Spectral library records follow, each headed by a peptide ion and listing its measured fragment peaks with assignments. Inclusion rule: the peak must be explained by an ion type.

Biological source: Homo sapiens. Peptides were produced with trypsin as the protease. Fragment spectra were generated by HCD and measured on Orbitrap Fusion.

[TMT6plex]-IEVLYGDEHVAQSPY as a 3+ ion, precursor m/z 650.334
136.08 50 immonium Y
157.10 13 internal SP-CO
173.06 2 internal GD
182.08 6 y1
185.09 9 internal SP
198.09 1 internal QS-H2O
201.12 2 internal EV-CO
209.14 5 internal HV-CO
216.10 2 internal QS
229.12 2 internal EV
230.17 22 whole tag
237.13 5 internal HV
239.11 4 internal EH-CO
245.08 3 internal DE
249.10 7 internal EH-H2O
267.11 15 internal EH
279.13 100 y2
302.10 1 internal GDE
308.17 2 internal HVA
315.26 7 a1
336.12 6 internal YGD
343.25 13 b1
366.17 10 y3
382.14 2 internal DEH
439.16 6 internal GDEH
444.30 3 a2
465.16 2 internal YGDE
472.30 35 b2
543.37 10 a3
571.36 45 b3
643.33 50 b9²⁺
656.46 3 a4
684.45 52 b4
692.87 7 b10²⁺
728.39 8 b11²⁺
819.52 3 a5
847.51 17 b5
904.54 6 b6
1019.56 52 b7
1120.60 10 a8
1148.60 84 b8
1257.66 2 a9
1285.65 3 b9
Reliability: very high, 99%